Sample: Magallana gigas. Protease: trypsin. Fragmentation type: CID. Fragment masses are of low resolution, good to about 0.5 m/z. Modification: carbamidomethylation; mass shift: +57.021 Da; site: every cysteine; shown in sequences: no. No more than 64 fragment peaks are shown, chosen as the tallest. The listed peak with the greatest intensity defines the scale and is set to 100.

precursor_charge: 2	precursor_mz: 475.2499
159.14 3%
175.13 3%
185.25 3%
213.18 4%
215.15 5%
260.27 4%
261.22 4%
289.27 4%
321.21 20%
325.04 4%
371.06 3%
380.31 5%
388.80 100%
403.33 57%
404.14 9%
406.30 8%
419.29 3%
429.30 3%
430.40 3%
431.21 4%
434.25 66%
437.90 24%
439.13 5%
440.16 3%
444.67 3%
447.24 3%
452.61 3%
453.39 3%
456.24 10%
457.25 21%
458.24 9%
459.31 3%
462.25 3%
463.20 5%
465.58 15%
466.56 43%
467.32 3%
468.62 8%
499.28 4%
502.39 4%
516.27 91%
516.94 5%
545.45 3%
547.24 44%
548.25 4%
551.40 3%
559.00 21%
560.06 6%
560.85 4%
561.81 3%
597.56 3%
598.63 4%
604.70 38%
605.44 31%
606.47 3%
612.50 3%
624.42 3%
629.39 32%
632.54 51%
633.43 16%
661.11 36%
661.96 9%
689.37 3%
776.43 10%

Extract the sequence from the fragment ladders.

The 2+ precursor ion, m/z 475.2499, has neutral mass 948.485 Da.

The y series is read from the C-terminus and starts from water plus a proton (19.018):
y1 175.13: +156.11 = R
y2 289.27: +114.14 = N
y3 403.33: +114.06 = N
y4 516.27: +112.94 = L/I
y5 629.39: +113.12 = L/I
y6 776.43: +147.04 = F
Last y -> MH+ (whole peptide): 173.06 = a gap that this step does not resolve

b ions: N-terminus first, starting mass one proton (1.007):
b2 321.21: +320.20 = a gap consistent with C(+57.02) + C(+57.02)
b3 434.25: +113.04 = L/I
b4 547.24: +112.99 = L/I
From the last b ion to the whole peptide (MH+, less water): 384.24 = a gap that this step does not resolve

These steps get as far as [gap 173.06]FLLNNR, leaving the gaps open. L stands for leucine or isoleucine, which have the same mass.

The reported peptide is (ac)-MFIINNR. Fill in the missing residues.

- (ac)-M: calculated 173.051, observed 173.06
The whole peptide comes to 948.485 Da, against 948.485 measured.

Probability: 0.99
Matched peaks:
175.13  y1
289.27  y2
321.21  b2
388.80  y6^2
403.33  y3
404.14  y3+i
406.30  a3
434.25  b3
466.56  prec-H2O^2
499.28  y4-NH3
516.27  y4
547.24  b4
548.25  b4+i
629.39  y5
776.43  y6